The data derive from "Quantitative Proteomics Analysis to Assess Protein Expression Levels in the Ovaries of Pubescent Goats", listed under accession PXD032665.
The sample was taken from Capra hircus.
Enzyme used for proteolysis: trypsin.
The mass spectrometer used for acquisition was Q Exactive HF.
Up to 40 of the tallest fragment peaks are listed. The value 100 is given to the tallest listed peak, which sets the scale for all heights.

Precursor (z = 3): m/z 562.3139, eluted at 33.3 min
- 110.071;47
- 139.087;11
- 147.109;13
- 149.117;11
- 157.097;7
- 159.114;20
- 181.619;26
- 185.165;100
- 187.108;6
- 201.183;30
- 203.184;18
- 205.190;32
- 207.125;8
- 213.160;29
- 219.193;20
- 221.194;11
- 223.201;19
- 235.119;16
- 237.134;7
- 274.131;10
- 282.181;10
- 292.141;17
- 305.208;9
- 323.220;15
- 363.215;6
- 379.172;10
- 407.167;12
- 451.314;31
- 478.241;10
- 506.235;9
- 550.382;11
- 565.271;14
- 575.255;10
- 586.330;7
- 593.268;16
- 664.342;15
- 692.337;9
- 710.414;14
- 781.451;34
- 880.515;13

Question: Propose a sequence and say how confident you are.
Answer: VLSVDGPHVAC(cam)VK(itraq8)
Est. probability: 99%

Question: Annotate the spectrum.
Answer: 110.07 Imm-H, 159.11 internal SV-28, 185.17 a2, 187.11 internal SV, 207.13 internal PH-28, 213.16 b2, 235.12 internal PH, 237.13 internal HV, 282.18 b3-18, 292.14 internal GPH, 407.17 internal DGPH, 451.31 y1, 550.38 y2, 586.33 y8^2, 710.41 y3, 781.45 y4, 880.52 y5

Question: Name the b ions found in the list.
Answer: b2.

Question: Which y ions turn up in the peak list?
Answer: y1, y2, y3, y4, y5 and y8.

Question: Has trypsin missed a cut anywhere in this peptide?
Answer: Zero missed sites.